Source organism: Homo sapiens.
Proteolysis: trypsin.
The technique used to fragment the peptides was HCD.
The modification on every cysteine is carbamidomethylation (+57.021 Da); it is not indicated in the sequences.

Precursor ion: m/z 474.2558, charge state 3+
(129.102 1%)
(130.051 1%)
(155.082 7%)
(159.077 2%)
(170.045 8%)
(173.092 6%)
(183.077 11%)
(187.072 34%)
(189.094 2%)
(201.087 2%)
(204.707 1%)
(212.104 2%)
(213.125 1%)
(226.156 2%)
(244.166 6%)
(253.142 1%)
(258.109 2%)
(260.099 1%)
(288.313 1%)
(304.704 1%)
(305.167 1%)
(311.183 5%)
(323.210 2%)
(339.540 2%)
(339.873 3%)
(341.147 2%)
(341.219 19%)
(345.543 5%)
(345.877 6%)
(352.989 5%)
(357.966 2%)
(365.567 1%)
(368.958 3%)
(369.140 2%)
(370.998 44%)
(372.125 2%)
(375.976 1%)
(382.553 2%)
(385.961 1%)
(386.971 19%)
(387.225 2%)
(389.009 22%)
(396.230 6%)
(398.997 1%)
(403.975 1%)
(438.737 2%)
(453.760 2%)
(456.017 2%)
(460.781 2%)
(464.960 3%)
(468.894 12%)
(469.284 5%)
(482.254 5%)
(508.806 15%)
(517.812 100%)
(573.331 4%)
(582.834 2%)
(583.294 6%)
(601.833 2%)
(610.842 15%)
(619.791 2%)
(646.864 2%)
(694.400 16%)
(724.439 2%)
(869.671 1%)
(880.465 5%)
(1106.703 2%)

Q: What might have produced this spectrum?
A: EAGEPGRPGTKPPK
Match probability: 99%
Not ruled out: none found

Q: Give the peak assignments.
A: 129.102 is y1-H2O, 155.082 is internal-PG, 159.077 is internal-GT, 173.092 is a2, 183.077 is b2-H2O, 187.072 is internal-GE, 201.087 is b2, 226.156 is y2-H2O, 244.166 is y2, 258.109 is b3, 311.183 is internal-PGR, 323.210 is y3-H2O, 341.147 is internal-GEPG, 341.219 is y3, 369.140 is b4-H2O, 469.284 is y9(2+), 508.806 is y10-H2O(2+), 517.812 is y10(2+), 573.331 is y11-H2O(2+), 601.833 is y12-H2O(2+), 610.842 is y12(2+), 724.439 is y7

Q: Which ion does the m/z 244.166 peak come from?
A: The peak at m/z 244.166 is assigned to y2, which represents the last 2 residues (PK), charge 1+.

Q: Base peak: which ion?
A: The signal at m/z 517.812 corresponds to y10(2+), namely the last 10 residues (PGRPGTKPPK), charge 2+.